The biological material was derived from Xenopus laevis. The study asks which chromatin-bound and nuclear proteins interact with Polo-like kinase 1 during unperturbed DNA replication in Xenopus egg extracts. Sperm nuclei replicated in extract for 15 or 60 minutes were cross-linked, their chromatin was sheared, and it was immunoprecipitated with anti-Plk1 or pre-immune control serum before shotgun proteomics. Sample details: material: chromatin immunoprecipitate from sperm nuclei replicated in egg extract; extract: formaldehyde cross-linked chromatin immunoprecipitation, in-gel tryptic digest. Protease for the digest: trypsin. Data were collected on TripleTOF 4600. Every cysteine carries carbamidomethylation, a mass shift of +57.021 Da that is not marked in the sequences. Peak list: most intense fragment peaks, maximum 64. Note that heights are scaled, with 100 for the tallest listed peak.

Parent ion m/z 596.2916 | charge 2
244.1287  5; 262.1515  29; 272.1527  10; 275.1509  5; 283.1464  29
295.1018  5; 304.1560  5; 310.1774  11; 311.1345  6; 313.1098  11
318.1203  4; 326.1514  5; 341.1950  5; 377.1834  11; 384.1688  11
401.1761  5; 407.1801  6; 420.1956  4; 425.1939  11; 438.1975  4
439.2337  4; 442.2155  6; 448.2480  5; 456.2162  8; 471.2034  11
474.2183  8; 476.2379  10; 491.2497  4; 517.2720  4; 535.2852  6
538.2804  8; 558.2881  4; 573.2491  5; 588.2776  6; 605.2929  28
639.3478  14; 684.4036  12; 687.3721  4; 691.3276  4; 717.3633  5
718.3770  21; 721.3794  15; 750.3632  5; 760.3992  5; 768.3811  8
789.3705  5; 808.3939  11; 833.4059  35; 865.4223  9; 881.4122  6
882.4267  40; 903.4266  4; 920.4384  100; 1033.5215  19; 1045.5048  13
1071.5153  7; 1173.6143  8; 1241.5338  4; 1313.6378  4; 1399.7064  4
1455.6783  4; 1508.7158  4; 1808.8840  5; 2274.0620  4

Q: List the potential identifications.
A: SAISDIEVDSR (probable, 90%)

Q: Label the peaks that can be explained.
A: {"y2": 262.1515, "y3": 377.1834, "b5-H2O": 456.2162, "b5": 474.2183, "y9++": 517.2720, "y5": 605.2929, "y6": 718.3770, "y7": 833.4059, "y8": 920.4384, "y9": 1033.5215}

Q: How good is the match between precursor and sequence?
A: theoretical_mz=596.2962; error=-7.8 ppm.

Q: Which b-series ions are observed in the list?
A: b5.

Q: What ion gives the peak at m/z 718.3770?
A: The signal at m/z 718.3770 is annotated y6: the last 6 residues (IEVDSR), charge 1+.